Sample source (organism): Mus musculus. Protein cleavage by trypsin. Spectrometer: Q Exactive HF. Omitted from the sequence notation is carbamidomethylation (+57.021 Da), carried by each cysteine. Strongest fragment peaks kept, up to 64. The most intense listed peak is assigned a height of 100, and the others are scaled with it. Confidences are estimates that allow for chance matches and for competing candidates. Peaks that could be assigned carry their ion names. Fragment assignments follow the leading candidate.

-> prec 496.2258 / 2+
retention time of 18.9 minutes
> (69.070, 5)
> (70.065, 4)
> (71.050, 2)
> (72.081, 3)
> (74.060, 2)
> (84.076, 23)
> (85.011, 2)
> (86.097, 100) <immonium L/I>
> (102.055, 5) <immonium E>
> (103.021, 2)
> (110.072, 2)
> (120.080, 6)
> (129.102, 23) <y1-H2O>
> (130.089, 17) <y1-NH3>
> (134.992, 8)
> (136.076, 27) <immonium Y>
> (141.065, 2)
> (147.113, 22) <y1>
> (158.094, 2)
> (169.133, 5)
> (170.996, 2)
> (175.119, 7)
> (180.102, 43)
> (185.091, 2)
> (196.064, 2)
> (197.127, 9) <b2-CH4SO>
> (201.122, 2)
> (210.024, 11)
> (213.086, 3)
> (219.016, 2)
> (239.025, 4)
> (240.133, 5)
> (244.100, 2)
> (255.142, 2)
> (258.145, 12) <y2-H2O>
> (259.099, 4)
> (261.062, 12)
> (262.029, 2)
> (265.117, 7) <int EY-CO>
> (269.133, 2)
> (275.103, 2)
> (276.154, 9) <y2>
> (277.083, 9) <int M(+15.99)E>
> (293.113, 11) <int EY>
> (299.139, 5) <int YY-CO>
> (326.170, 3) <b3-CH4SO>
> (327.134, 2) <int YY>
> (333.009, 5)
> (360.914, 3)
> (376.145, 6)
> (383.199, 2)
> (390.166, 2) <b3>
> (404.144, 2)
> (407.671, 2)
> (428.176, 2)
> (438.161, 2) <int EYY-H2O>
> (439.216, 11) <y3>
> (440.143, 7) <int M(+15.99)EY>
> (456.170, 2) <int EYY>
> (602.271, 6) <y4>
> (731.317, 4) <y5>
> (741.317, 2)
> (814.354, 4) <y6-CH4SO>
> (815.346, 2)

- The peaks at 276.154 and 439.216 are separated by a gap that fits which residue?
  The gap comes to 163.062. The residue that fits is tyrosine (Y), residue mass 163.063.

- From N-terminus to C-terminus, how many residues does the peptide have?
  7 residues long.

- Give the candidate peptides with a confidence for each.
  IM(+15.99)EYYEK
Chance of being right: 99%
Other possibilities: none in contention

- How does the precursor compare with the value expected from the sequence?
  The theoretical value, m/z 496.2257, yields a relative error of +0.2 ppm.

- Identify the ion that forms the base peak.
  At m/z 86.097: immonium L/I, corresponding to the immonium ion of leucine or isoleucine.